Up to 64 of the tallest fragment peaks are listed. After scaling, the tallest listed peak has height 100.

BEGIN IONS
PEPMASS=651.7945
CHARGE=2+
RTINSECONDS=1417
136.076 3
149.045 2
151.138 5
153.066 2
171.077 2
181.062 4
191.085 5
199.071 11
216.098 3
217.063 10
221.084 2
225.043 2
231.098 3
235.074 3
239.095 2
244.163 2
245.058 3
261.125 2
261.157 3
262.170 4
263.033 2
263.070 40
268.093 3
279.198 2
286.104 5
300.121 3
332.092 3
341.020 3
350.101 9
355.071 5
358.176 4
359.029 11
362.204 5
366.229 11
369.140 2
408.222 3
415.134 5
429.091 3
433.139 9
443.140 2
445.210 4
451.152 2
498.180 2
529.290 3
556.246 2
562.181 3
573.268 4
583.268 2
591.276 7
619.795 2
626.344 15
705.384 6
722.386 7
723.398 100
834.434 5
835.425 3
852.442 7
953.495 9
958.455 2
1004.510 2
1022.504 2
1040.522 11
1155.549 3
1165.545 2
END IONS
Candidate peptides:
1. M[Oxidation]DSTEPPYSQK[Label:2H(4)] - firm
PTMs: oxidation on M1 and a SILAC label on K11
Elemental formula: C54H79[2H]4N13O22S
Bonds covered: 10 of 10
Assignments: 136.076 = immonium Y | 151.138 = y1+ | 199.071 = b2-CH4SO+ | 216.098 = internal SQ | 231.098 = internal TE | 235.074 = a2+ | 245.058 = b2-H2O+ | 261.125 = internal PY | 262.170 = y2-NH3+ | 263.070 = b2+ | 279.198 = y2+ | 286.104 = b3-CH4SO+ | 332.092 = b3-H2O+ | 350.101 = b3+ | 358.176 = internal PPY | 362.204 = y6++ | 366.229 = y3+ | 433.139 = b4-H2O+ | 445.210 = internal PPYS | 451.152 = b4+ | 529.290 = y4+ | 562.181 = b5-H2O+ | 573.268 = internal PPYSQ | 619.795 = precursor-CH4SO++ | 626.344 = y5+ | 705.384 = y6-H2O+ | 723.398 = y6+ | 834.434 = y7-H2O+ | 852.442 = y7+ | 953.495 = y8+ | 1022.504 = y9-H2O+ | 1040.522 = y9+ | 1155.549 = y10+

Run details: The analysed material came from Homo sapiens. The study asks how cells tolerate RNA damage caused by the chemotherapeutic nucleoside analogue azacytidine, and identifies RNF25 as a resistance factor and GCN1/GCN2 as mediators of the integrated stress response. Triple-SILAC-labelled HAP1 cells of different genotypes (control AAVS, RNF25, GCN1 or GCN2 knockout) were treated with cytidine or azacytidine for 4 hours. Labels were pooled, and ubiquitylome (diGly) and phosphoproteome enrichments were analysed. The sample: strain: HAP1; material: cells; dose: 5 µM; time: 4 hours; extract: diGly (ubiquitin remnant) peptide enrichment. Proteolysis: trypsin. Note that the data were acquired on Q Exactive Plus with HCD fragmentation.